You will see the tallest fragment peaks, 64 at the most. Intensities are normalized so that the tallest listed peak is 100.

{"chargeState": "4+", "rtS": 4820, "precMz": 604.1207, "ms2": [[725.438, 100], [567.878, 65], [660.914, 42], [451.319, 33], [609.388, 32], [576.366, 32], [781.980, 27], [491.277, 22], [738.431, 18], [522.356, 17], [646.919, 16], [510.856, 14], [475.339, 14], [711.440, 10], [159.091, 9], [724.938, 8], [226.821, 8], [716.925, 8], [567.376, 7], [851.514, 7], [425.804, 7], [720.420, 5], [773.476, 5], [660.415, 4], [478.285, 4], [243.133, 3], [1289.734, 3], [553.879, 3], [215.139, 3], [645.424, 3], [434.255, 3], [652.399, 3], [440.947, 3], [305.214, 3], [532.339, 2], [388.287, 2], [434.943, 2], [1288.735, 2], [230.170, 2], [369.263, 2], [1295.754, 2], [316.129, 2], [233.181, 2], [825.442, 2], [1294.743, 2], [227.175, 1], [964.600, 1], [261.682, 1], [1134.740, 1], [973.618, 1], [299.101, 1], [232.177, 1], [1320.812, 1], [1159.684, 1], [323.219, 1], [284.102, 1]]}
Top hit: (tmtpro)-K(tmtpro)IVANWEIIESAK(tmtpro)
Confidence: secure, 99%
Chemical formula: C93[13C]21H188N20[15N]6O29
Monoisotopic mass: 2412.4562 Da
Mass error: -1.0 ppm
Backbone bonds with an ion: 12 of 12
From protein: ABC transporter, substrate binding protein (appA, Q6ML31)
Species: Bdellovibrio bacteriovorus
Observed mass: 2412.454 Da
Residues the ladder does not order: none
Fragment ions: Imm-W = 159.091, int(EI-CO) = 215.139, int(II) = 227.175, int(EI) = 243.133, y(2) 2+ = 261.682, tag ion = 305.214, int(WE) = 316.129, b(1) 2+ = 369.263, b(2) 2+ = 425.804, y(1) = 451.319, b(3) 2+ = 475.339, b(4) 2+ = 510.856, y(2) = 522.356, b(5) 2+ = 567.878, y(3) = 609.388, b(6)-NH3 2+ = 652.399, b(6) 2+ = 660.914, b(7)-NH3 2+ = 716.925, y(4)-H2O = 720.420, b(7) 2+ = 725.438, y(4) = 738.431, b(8) 2+ = 781.980, y(5) = 851.514, y(6) = 964.600, b(5) = 1134.740

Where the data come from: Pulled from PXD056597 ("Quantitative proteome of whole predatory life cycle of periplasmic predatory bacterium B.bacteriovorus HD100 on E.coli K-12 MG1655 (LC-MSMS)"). Organism of origin: Bdellovibrio bacteriovorus HD100. Sample details: strain: HD100 and K-12 MG1655; material: cell pellet; genotype: wild type; medium: Ca/HEPES buffer. The protease used was trypsin. Run on Orbitrap Fusion Lumos.